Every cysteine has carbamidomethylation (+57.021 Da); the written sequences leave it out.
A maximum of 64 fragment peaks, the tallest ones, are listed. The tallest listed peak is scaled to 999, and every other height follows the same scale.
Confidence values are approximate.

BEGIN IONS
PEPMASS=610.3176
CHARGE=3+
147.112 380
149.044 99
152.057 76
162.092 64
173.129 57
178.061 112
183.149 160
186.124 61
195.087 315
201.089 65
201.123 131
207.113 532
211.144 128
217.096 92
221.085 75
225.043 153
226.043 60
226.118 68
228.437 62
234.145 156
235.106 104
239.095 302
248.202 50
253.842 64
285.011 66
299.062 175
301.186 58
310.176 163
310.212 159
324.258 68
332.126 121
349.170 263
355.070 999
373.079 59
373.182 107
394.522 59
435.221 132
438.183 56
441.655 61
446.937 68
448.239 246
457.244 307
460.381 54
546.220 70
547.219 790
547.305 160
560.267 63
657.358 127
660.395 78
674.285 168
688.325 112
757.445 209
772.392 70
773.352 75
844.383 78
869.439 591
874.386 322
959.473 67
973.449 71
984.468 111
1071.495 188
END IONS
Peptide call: GHVIDQVAEVPLVVSDK + an aluminium ion in place of three protons (+23.958 Da) (site open) [90%]
Protein: Large ribosomal subunit protein uL4 (rpl-4, O02056); Organism: Caenorhabditis elegans; Neutral mass: 1827.931 Da
Annotated peaks:
ion	m/z
y1+	147.11
b2+	195.09
VPL internal	310.21
y3+	349.17
y4+	448.24
b5+	546.22
y5+	547.31
y6+	660.40
b6+	674.29
y7+	757.45
b7+	773.35
b8+	844.38
b9+	973.45

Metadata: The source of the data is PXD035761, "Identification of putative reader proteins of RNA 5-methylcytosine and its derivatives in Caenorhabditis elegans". The specimen is from Caenorhabditis elegans. The sample: material: whole worm lysate, RNA bait pulldown; time: gravid adult; medium: NGM plates with E. coli HB101. The peptides come from proteins digested with trypsin. Analysis was carried out on Q Exactive. Fragment m/z values are singly charged equivalents where a charge could be assigned, and as recorded otherwise.